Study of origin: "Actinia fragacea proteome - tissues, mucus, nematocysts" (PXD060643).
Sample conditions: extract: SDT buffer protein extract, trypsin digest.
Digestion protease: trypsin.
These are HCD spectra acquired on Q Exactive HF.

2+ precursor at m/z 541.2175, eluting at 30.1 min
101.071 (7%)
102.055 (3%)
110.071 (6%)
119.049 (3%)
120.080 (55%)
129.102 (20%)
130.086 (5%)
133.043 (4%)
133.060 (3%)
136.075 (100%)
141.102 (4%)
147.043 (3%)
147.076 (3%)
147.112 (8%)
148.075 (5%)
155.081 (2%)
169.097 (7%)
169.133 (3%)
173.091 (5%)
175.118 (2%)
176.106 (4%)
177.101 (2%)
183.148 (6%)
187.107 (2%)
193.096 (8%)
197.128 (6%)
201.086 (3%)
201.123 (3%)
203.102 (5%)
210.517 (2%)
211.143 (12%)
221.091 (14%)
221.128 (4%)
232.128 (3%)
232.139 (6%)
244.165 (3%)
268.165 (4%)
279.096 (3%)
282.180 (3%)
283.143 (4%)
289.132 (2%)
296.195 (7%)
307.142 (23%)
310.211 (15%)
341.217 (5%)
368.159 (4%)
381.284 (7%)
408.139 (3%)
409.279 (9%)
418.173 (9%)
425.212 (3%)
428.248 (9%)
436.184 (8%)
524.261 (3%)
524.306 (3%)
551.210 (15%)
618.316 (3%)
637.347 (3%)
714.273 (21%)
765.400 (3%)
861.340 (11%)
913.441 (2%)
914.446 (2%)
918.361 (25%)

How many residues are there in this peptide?
8 residues in total.

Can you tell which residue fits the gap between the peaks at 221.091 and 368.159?
The separation is 147.068, consistent with phenylalanine (F) at residue mass 147.068.

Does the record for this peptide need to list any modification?
Reportable modification: yes; carbamidomethylation on C7.

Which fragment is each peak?
147.112: y1, 307.142: y2, 436.184: y3, 551.210: y4, 714.273: y5, 861.340: y6, 918.361: y7, 221.091: b2, 368.159: b3, 129.102: y1-H2O, 130.086: y1-NH3, 289.132: y2-H2O, 418.173: y3-H2O, 193.096: a2, 279.096: internal-YD, 408.139: internal-YDE, 102.055: imm(E), 120.080: imm(F), 133.043: imm(C(cam)), 136.075: imm(Y)

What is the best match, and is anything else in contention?
YGFYDEC[+57.0215]K
How sure: firm

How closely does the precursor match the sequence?
The mass error is -1.7 ppm, as the calculated m/z is 541.2184.

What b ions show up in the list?
b2 and b3.

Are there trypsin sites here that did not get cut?
There are none.